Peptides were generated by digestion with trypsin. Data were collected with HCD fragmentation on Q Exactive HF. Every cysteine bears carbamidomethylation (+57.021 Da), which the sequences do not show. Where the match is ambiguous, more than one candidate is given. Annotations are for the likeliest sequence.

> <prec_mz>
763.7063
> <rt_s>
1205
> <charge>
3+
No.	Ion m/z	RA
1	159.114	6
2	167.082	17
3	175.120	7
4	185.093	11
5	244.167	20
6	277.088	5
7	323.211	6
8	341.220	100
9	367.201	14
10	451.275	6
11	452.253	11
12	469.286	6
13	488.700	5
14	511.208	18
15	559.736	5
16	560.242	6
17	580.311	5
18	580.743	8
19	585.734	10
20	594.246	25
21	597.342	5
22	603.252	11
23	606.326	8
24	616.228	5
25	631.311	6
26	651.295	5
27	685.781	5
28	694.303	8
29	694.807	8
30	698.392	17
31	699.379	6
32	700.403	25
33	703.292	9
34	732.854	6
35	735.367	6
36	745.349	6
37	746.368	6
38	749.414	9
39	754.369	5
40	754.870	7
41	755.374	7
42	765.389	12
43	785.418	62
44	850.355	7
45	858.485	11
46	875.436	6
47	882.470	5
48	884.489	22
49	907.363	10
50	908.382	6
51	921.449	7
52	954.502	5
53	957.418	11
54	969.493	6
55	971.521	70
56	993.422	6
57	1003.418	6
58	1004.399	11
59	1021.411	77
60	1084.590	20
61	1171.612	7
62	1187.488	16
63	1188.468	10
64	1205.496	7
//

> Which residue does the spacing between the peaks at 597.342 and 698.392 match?
Here the gap is 101.050, a match for threonine (T) with its residue mass of 101.048.

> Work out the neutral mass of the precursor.
2288.097 Da; that is (m/z − 1.00728) times 3.

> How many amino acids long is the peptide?
Residues: 21.

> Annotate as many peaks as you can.
244.167 is y_2 +PK, 341.220 is y_3 +P, 469.286 is y_4 +Q, 597.342 is y_5 +Q, 698.392 is y_6 +T, 785.418 is y_7 +S, 884.489 is y_8 +V, 971.521 is y_9 +S, 277.088 is b_2 +M[+15.9949]E, 850.355 is b_7, 907.363 is b_8 +G, 1021.411 is b_9 +N, 511.208 is b_9++, 559.736 is b_10++ +P, 1205.496 is b_11 +S, 603.252 is b_11++, 323.211 is y_3-H2O, 452.253 is y_4-NH3, 580.311 is y_5-NH3, 954.502 is y_9-NH3, 957.418 is b_9-CH4SO, 1187.488 is b_11-H2O, 1188.468 is b_11-NH3, 594.246 is b_11-H2O++, 694.303 is b_13-H2O++, 167.082 is internal PS-H2O, 185.093 is internal PS, 560.242 is b_10++ 13C, 694.807 is b_13-H2O++ 13C

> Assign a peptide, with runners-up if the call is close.
M[+15.9949]ETTHSFGNPSISVSTQQPPK - 0.99

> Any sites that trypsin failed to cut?
None were missed.

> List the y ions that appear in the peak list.
y2, y3, y4, y5, y6, y7, y8 and y9.